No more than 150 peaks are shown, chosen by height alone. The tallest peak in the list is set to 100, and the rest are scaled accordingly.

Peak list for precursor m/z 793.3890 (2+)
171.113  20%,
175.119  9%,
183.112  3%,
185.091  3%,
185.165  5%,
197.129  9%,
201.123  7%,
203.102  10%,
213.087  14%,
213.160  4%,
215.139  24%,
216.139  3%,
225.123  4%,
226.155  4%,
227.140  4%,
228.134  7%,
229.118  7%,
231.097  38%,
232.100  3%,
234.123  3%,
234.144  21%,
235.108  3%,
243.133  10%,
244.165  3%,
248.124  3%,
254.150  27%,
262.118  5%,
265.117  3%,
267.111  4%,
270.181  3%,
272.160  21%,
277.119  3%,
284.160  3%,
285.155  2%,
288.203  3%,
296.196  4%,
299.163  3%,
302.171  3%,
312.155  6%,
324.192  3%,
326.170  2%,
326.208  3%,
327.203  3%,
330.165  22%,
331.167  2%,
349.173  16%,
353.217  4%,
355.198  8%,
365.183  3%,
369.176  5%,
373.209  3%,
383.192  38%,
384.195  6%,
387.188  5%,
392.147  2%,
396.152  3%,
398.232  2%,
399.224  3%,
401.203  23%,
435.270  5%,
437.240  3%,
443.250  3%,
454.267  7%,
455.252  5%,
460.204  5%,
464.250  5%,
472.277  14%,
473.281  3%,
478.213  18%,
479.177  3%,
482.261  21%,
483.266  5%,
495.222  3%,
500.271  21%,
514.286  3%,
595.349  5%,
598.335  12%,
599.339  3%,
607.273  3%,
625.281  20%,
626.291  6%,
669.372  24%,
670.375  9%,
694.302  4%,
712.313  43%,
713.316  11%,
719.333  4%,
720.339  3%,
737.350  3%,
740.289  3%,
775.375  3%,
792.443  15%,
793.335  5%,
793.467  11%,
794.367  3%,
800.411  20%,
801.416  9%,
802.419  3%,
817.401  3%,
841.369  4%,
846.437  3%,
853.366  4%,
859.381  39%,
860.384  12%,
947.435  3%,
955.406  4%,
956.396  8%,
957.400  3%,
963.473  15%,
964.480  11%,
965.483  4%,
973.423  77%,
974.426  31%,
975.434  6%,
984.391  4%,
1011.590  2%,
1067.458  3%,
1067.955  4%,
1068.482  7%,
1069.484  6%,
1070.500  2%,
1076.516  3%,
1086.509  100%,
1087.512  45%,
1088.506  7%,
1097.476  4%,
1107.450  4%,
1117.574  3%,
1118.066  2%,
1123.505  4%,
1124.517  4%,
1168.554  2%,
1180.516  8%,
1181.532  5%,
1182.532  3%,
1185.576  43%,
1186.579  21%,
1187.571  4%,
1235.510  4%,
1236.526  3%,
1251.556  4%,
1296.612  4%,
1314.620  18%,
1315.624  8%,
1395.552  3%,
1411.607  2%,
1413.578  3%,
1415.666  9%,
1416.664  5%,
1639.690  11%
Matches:
1) GLTEVINFSFEDSK, secure, 99%
Mods: none
Error: -2.3 ppm
Intensity explained: 70%
Bond coverage: 11 of 13
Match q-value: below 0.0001
Organism: Aquifex aeolicus
Neutral mass: 1584.763 Da
Annotation:
y2 +SK	234.144
y3 +D	349.173
y4 +E	478.213
y5 +F	625.281
y6 +S	712.313
y7 +F	859.381
y8 +N	973.423
y9 +I	1086.509
y10 +V	1185.576
y11 +E	1314.620
y12 +T	1415.666
b2 +GL	171.113
b3 +T	272.160
b4 +E	401.203
b5 +V	500.271
y4-H2O	460.204
y5-H2O	607.273
y6-H2O	694.302
y7-H2O	841.369
y8-H2O	955.406
y8-NH3	956.396
y10-NH3	1168.554
y11-H2O	1296.612
b3-H2O	254.150
b4-H2O	383.192
b5-H2O	482.261
b6-H2O	595.349
a3	244.165
a4	373.209
a5	472.277
internal-VI-CO	185.165
internal-LT-H2O	197.129
internal-EV-CO	201.123
internal-TE-CO	203.102
internal-TE-H2O	213.087
internal-VI	213.160
internal-LT	215.139
internal-IN	228.134
internal-EV	229.118
internal-TE	231.097
internal-NF-CO	234.123
internal-FS	235.108
internal-NF	262.118
internal-FE	277.119
internal-TEV-H2O	312.155
internal-VIN	327.203
internal-TEV	330.165
internal-FED	392.147
internal-LTEV	443.250
internal-SFED	479.177
internal-TE 13C	232.100
internal-TEV 13C	331.167
b4-H2O 13C	384.195
a5 13C	473.281
b5-H2O 13C	483.266
y6 13C	713.316
y7 13C	860.384
y8-NH3 13C	957.400
y8 13C	974.426
y8 13C2	975.434
y9 13C	1087.512
y9 13C2	1088.506
y10 13C	1186.579
y11 13C	1315.624
y12 13C	1416.664
Likely also present: ELVEEHPMC(cam)AGC(cam)YMAYFIR/3 at m/z 792.68, with y1 175.119, b2 243.133, y2 288.203, y3 435.270, y4 598.335, y5 669.372, b6 737.350, y6 800.411, y7 963.473, y8 1123.505, y10 1251.556, y13 1639.690

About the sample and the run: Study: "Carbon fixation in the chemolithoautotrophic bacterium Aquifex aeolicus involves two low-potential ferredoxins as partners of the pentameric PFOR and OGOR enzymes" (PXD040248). The sample originates from Aquifex aeolicus. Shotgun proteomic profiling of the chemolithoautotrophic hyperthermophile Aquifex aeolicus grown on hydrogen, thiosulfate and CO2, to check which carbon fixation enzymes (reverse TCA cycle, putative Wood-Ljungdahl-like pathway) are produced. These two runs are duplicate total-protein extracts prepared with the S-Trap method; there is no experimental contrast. Conditions of this sample: strain: VF5; material: cells; medium: SME mineral medium with thiosulfate under H2/CO2; time: late exponential phase; extract: total protein extract (5% SDS), S-Trap digestion. Cleaved with trypsin. Note that the data were acquired on Q Exactive with HCD fragmentation.